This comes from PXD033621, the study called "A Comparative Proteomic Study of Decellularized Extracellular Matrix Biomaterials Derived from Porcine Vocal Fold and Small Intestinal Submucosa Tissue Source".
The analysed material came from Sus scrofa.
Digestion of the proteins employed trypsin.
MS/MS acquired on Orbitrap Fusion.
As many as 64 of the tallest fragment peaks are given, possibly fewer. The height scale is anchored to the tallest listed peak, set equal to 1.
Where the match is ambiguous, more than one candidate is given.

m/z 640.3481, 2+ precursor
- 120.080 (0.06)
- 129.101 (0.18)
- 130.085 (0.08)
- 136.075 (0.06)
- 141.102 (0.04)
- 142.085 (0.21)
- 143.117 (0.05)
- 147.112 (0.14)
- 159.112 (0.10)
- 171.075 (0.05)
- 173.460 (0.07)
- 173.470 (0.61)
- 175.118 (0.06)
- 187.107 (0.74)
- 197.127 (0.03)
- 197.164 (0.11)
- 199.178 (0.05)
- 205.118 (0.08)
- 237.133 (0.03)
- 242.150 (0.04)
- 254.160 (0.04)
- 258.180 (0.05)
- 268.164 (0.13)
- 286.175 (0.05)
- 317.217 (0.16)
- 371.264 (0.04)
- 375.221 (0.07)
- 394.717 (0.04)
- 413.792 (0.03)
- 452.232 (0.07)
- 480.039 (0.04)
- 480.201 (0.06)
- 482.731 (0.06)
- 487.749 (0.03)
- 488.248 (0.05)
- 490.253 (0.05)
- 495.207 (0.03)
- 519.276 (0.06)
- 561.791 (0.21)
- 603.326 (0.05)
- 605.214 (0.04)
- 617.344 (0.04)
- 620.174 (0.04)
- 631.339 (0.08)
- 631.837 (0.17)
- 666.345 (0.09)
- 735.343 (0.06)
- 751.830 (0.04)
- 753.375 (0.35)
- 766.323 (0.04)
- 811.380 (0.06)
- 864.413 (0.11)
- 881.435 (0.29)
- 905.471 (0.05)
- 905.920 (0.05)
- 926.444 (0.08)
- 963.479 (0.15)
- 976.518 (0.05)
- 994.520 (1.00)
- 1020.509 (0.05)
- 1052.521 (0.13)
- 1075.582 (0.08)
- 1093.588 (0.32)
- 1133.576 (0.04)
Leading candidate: K(+58.01)VLQSFSDGLK
Assignment confidence: 75%
Peak assignments: 147.11 y1 | 317.22 y3 | 519.28 y5 | 666.35 y6 | 753.38 y7 | 881.44 y8 | 994.52 y9 | 1093.59 y10 | 286.18 b2 | 963.48 b8 | 1133.58 b10 | 129.10 y1-H2O | 130.09 y1-NH3 | 864.41 y8-NH3 | 1075.58 y10-H2O | 268.16 b2-H2O | 159.11 a1 | 258.18 a2 | 371.26 a3 | 631.34 p-H2O(2+) | 631.84 p-NH3(2+) | 242.15 internal LQ | 120.08 imm. F